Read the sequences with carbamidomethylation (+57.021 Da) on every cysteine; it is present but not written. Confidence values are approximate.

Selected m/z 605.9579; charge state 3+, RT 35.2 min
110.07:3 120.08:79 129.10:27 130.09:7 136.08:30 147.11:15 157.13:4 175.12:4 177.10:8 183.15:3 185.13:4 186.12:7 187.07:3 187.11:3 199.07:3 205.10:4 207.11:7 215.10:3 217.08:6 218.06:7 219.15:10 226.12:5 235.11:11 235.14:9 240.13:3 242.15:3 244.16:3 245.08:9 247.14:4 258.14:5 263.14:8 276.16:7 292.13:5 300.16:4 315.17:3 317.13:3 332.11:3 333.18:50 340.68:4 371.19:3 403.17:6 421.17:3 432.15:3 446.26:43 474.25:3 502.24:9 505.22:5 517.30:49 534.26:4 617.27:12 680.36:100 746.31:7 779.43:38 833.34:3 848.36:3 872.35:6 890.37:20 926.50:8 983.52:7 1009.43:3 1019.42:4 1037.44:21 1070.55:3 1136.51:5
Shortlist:
1. GKGCVDESGFVYAIGEK, probability 0.99
Monoisotopic mass: 1814.8509 Da
Cleavages seen: 14 of 16
Precursor neutral mass: 1814.852 Da
Stretches of unproven order: G1-K2, G3-C4
Annotation: 120.08 F immonium, 129.10 y1-H2O, 130.09 y1-NH3, 136.08 Y immonium, 147.11 y1, 157.13 internal AI-CO, 177.10 internal GF-CO, 185.13 internal AI, 186.12 b2, 187.07 internal GE, 187.11 internal VD-CO, 199.07 internal ES-H2O, 205.10 internal GF, 207.11 internal YA-CO, 215.10 internal VD, 217.08 internal ES, 218.06 internal GC, 219.15 internal FV-CO, 226.12 b3-NH3, 235.11 internal YA, 235.14 internal VY-CO, 242.15 internal AIG, 245.08 internal DE, 247.14 internal FV, 258.14 y2-H2O, 263.14 internal VY, 276.16 y2, 292.13 internal SGF, 300.16 internal IGE, 315.17 y3-H2O, 317.13 internal GCV, 332.11 internal DES, 333.18 y3, 340.68 y6++, 371.19 internal AIGE, 403.17 b4, 421.17 internal ESGF, 446.26 y4, 474.25 a5, 502.24 b5, 517.30 y5, 617.27 b6, 680.36 y6, 746.31 b7, 779.43 y7, 833.34 b8, 872.35 b9-H2O, 890.37 b9, 926.50 y8, 983.52 y9, 1019.42 b10-H2O, 1037.44 b10, 1070.55 y10, 1136.51 b11

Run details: Recorded for this sample: run type: standard. Fragmentation used: HCD. The sample consists of synthetic peptides.